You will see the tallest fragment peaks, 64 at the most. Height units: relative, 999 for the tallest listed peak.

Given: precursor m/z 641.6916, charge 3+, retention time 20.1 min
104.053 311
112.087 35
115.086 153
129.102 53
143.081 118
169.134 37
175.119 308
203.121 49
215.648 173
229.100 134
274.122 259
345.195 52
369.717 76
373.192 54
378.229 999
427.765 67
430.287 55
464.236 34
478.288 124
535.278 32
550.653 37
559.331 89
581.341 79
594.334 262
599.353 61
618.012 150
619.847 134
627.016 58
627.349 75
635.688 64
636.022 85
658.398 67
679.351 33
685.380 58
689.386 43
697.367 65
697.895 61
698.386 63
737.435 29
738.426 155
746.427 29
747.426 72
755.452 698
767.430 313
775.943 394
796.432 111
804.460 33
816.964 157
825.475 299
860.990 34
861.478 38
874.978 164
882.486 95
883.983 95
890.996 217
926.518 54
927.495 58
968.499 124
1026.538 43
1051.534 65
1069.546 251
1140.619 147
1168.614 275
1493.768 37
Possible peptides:
1. AAMVGVRPGETVPVEVRR (prob. 0.99)
PTMs: none | Error: +0.5 ppm | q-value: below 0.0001 | From protein: PDZ/DHR/GLGF domain protein (Amuc_0175, B2ULX5) | Organism: Akkermansia muciniphila | Neutral mass: 1922.053 Da
Fragment assignments: 378.229 y6++, 755.452 y6, 775.943 y14++, 767.430 y14-NH3++, 104.053 imm(M), 175.119 y1, 825.475 y15++, 1168.614 b12, 594.334 y16+++, 274.122 b3, 1069.546 b11, 890.996 y16++, 215.648 y3++, 874.978 b17++, 816.964 y15-NH3++, 738.426 y6-NH3, 115.086 a2, 618.012 y17+++, 1140.619 a12, 619.847 y11++, 478.288 y8++, 968.499 b10, 143.081 b2, 882.486 y16-NH3++, 559.331 y4, 636.022 p-NH3+++, 581.341 PVEVR internal, 369.717 y6-NH3++, 747.426 y13++, 658.398 y5, 427.765 y7++, 1051.534 b11-H2O, 635.688 p-H2O+++, 697.895 y12++, 685.380 b7, 430.287 y3, 373.192 b4, 926.518 y17++, 345.195 a4, 689.386 y12-NH3++, 550.653 y15+++, 1493.768 b15, 112.087 imm(R-NH3), 535.278 b11++, 737.435 y6-H2O

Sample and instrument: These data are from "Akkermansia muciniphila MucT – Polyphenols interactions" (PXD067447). Taxonomy: Akkermansia muciniphila ATCC BAA-835. Recorded for this sample: strain: MucT (ATCC BAA-835); material: cells; medium: basal medium; treatment: vehicle control; time: 21 h. Digest: trypsin. Mass spectrometer Orbitrap Exploris 480, fragmentation HCD.